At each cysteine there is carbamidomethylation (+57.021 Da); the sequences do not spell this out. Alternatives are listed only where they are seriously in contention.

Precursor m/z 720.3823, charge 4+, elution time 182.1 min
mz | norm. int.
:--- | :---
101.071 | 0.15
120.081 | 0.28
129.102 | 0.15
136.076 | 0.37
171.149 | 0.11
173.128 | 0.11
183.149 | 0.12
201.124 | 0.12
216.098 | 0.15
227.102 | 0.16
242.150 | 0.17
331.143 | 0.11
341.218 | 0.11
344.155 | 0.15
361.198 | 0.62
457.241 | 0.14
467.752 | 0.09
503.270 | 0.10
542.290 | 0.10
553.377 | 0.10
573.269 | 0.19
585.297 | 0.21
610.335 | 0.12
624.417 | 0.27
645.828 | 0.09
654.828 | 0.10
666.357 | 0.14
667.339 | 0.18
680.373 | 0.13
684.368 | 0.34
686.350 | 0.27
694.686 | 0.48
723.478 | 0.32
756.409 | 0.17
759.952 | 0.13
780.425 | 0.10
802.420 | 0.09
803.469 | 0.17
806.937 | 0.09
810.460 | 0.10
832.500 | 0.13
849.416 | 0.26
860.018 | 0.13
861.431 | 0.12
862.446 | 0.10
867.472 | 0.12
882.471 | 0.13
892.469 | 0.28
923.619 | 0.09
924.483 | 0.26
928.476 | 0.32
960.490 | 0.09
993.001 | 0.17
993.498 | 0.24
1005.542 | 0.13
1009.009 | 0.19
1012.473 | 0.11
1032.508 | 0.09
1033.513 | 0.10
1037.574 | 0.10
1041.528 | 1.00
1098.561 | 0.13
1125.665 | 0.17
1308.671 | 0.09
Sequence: NTQIQVLPEGGETPIFKQFFKDWR
Est. probability: 0.90
PTMs: none; Molecular formula: C134H200N34O37; Theoretical neutral mass: 2877.4814 Da; Intensity explained: 49%; Bond coverage: 11 of 23; Protein's organism: Homo sapiens
Fragment ions: 361.198 [y2], 756.409 [y11^2], 806.937 [y12^2], 928.476 [y15^2], 993.001 [y16^2], 1041.528 [y17^2], 694.686 [y17^3], 216.098 [b2], 344.155 [b3], 457.241 [b4], 585.297 [b5], 684.368 [b6], 862.446 [y13-H2O^2], 1032.508 [y17-H2O^2], 666.357 [b6-H2O], 667.339 [b6-NH3], 780.425 [b7-NH3], 1005.542 [b9-H2O], 227.102 [int. PE], 242.150 [int. QI], 341.218 [int. IQV], 101.071 [immonium Q], 120.081 [immonium F], 993.498 [y16^2+i]

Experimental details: Sample species: Homo sapiens. The sample: material: FFPE prostate tissue; extract: whole cell protein extract; method: super-SILAC spike-in, SAX fractionation, Q Exactive. The proteins were cleaved with trypsin. These are HCD spectra.